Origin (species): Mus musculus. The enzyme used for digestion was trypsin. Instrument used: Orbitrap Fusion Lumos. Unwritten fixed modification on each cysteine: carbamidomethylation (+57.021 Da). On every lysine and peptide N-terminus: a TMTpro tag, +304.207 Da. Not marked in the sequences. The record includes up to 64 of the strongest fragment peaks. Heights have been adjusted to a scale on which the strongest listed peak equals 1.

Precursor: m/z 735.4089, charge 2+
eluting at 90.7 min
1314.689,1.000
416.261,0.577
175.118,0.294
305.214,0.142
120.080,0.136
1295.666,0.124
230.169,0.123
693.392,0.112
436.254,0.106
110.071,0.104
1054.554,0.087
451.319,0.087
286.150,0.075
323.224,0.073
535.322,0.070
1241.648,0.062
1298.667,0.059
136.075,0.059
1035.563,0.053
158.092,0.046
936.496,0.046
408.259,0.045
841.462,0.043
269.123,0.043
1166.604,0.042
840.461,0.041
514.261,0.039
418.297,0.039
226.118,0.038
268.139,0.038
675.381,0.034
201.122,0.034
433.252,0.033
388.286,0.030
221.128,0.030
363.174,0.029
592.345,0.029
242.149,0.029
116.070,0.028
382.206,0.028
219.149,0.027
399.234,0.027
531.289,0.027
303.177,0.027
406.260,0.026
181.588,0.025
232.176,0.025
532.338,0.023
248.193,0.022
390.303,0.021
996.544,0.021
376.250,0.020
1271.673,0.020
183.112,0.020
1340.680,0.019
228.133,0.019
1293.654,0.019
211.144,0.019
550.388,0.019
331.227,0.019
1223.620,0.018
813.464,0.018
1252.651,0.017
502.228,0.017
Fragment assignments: {"y1": 175.118, "y2": 303.177, "y3": 416.261, "y4": 531.289, "b1": 436.254, "b2": 535.322, "b3": 592.345, "b4": 693.392, "b5": 840.461, "b7": 1054.554, "y1-NH3": 158.092, "y2-NH3": 286.150, "y3-NH3": 399.234, "y4-NH3": 514.261, "b4-H2O": 675.381, "a1": 408.259, "imm F": 120.080, "whole tag": 305.214, "b5 M+1": 841.462}
Top hit: MVGTFVDLQR (confidence 99%)
Explained intensity: 42% | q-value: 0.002 | Organism: Mus musculus